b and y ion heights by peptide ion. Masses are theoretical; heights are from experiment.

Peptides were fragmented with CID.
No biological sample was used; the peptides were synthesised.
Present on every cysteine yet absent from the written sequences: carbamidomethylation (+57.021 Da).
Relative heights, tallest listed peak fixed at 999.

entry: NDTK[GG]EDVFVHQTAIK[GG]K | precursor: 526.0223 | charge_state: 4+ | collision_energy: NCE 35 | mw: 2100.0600
(230.077,100) = b2
(287.190,20) = y4++
(313.851,20) = y7+++
(331.125,20) = b3
(337.713,10) = y5++
(351.656,30) = b5++
(389.251,60) = y2
(395.896,160) = y9+++
(401.743,20) = y6++
(409.170,40) = b6++
(428.919,150) = y10+++
(433.870,10) = b10+++
(458.704,220) = b7++
(467.261,50) = y11+++
(470.272,70) = y7++
(476.557,30) = b11+++
(502.335,190) = y3
(510.275,60) = y12+++
(519.806,280) = y8++
(532.238,10) = b8++
(571.613,20) = b14+++
(573.372,70) = y4
(581.772,30) = b9++
(590.988,70) = y13+++
(593.341,999) = y9++
(624.671,310) = y14+++
(642.875,130) = y10++
(650.302,40) = b10++
(652.325,30) = b15+++
(663.013,170) = y15+++
(674.420,50) = y5
(700.388,240) = y11++
(702.305,70) = b5
(714.331,30) = b11++
(764.910,100) = y12++
(800.374,80) = b13++
(802.478,30) = y6
(817.332,70) = b6
(916.401,40) = b7

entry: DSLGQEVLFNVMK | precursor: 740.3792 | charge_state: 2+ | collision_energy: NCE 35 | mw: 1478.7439
(278.153,194) = y2
(316.150,45) = b3
(373.172,75) = b4
(377.222,149) = y3
(491.265,835) = y4
(501.230,149) = b5
(554.297,45) = y9++
(582.808,30) = y10++
(630.273,343) = b6
(638.333,999) = y5
(639.350,745) = y11++
(682.866,60) = y12++
(729.341,388) = b7
(751.417,910) = y6
(842.425,567) = b8
(850.486,611) = y7
(979.528,716) = y8
(989.494,537) = b9
(1103.537,164) = b10
(1107.587,224) = y9
(1164.608,597) = y10
(1202.605,358) = b11
(1333.646,253) = b12

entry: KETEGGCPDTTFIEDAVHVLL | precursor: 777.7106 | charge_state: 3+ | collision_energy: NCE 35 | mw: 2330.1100
(481.313,30) = y4
(580.382,10) = y5
(588.745,10) = b11++
(651.419,10) = y6
(662.280,40) = b12++
(718.822,50) = b13++
(762.309,20) = b7
(766.446,10) = y7
(840.857,20) = b15++
(876.375,30) = b16++
(895.488,30) = y8
(925.909,70) = b17++
(994.439,290) = b18++
(1008.572,20) = y9
(1043.973,999) = b19++
(1075.436,10) = b10
(1100.515,529) = b20++
(1102.015,90) = y20++

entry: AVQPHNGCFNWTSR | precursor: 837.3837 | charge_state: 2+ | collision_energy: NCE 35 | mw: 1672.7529
(299.171,20) = b3
(363.199,30) = y3
(533.283,20) = b5
(549.278,30) = y4
(639.775,180) = y10++
(647.326,50) = b6
(663.321,40) = y5
(688.302,999) = y11++
(704.347,10) = b7
(706.812,10) = b12++
(752.331,60) = y12++
(801.865,40) = y13++
(810.389,60) = y6
(970.420,30) = y7
(1011.447,20) = b9
(1027.441,130) = y8
(1125.489,30) = b10
(1141.484,180) = y9
(1278.543,40) = y10
(1311.569,30) = b11
(1375.596,280) = y11
(1412.616,10) = b12

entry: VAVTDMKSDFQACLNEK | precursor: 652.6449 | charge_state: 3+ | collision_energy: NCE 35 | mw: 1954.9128
(270.181,60) = b3
(367.679,20) = y6++
(371.229,30) = b4
(390.198,30) = y3
(431.708,30) = y7++
(474.229,10) = b9++
(486.256,30) = b5
(503.282,50) = y4
(505.242,20) = y8++
(547.763,20) = b10++
(562.756,30) = y9++
(606.272,20) = y10++
(611.792,50) = b11++
(617.296,40) = b6
(663.313,90) = y5
(670.319,30) = y11++
(727.326,30) = b13++
(734.350,180) = y6
(735.839,110) = y12++
(783.868,10) = b14++
(793.353,230) = y13++
(843.877,719) = y14++
(862.409,50) = y7
(893.411,999) = y15++
(905.411,20) = b16++
(928.930,150) = y16++
(947.450,20) = b9
(1094.519,20) = b10